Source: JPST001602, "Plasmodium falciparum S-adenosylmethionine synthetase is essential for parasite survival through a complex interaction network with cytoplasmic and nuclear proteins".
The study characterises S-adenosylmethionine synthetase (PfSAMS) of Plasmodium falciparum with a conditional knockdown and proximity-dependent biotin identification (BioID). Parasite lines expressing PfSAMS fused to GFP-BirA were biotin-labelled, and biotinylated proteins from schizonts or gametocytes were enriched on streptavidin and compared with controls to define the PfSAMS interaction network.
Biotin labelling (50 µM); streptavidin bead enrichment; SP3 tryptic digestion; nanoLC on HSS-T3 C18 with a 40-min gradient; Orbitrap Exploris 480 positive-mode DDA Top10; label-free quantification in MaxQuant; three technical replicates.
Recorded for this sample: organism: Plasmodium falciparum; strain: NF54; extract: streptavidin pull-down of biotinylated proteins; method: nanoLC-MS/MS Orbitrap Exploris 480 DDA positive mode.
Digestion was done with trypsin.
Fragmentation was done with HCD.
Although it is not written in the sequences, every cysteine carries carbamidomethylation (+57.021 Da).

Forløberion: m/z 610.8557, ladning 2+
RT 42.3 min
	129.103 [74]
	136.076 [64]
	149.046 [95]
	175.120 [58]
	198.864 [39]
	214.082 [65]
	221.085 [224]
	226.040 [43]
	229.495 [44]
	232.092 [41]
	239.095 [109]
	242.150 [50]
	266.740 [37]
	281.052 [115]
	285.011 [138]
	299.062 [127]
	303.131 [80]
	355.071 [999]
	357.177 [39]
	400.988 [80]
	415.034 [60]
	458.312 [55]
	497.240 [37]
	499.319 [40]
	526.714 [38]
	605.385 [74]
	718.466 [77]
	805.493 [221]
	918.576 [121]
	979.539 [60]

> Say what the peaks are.
175.120 y1 +R | 458.312 y4 +GLI | 605.385 y5 +F | 718.466 y6 +I | 805.493 y7 +S | 918.576 y8 +L | 232.092 b3 +SSG | 303.131 b4 +A | 214.082 b3-H2O | 242.150 int. GAL

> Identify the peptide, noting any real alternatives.
SSGALSIFGLIR
Confidence in the match: confident

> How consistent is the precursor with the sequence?
With a calculated m/z of 610.8535, the error comes to +3.6 ppm.

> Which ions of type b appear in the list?
b3 and b4.